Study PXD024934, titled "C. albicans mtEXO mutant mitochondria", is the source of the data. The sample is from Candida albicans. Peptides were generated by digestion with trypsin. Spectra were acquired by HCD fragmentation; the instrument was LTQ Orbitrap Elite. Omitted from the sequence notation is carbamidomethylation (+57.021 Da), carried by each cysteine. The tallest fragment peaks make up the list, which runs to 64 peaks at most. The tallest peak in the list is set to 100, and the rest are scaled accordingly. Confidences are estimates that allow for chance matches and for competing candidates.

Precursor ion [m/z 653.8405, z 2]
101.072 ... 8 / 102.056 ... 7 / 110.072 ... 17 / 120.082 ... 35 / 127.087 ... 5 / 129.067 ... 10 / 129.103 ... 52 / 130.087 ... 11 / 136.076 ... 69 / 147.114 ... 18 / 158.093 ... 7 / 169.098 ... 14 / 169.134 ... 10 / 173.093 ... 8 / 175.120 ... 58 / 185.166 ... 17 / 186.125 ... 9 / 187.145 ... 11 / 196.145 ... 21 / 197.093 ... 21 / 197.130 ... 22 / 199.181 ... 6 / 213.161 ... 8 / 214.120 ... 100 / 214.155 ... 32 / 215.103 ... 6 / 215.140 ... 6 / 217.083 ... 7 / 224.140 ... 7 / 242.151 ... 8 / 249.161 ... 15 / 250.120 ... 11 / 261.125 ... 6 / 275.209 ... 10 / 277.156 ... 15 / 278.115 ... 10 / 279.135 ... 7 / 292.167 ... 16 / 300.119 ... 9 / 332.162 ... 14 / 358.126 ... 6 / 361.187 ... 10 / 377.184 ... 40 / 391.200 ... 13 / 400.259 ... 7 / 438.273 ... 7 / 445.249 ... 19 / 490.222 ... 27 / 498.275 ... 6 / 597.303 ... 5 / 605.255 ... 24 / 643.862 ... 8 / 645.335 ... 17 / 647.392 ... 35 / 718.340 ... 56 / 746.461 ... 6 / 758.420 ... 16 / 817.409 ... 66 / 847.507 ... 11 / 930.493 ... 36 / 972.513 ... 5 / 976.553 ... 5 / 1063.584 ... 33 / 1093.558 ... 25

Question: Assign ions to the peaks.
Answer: y1+ +R 175.120; y3+ +AD 361.187; y5+ +DE 605.255; y6+ +L 718.340; y7+ +V 817.409; y8+ +L 930.493; y9+ +Y 1093.558; b2+ +VN 214.120; b3+ +Y 377.184; y1-NH3+ 158.093; b2-NH3+ 197.093; a2+ 186.125; internal LV-CO 185.166; internal LV 213.161; internal YL-CO 249.161; internal NY-CO 250.120; internal YL 277.156; internal NY 278.115; internal NYL 391.200; immonium E 102.056; immonium Y 136.076

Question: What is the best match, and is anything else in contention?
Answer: VNYLVLDEADR
Reliability: 0.99

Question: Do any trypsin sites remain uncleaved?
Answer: Zero.

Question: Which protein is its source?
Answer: ATP-dependent RNA helicase DBP3 (DBP3, Q5APT8), residues 297 to 307.

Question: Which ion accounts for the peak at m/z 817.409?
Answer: Peak at m/z 817.409, assigned y7+: the last 7 residues (VLDEADR), charge 1+.

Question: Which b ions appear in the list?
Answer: b2 and b3.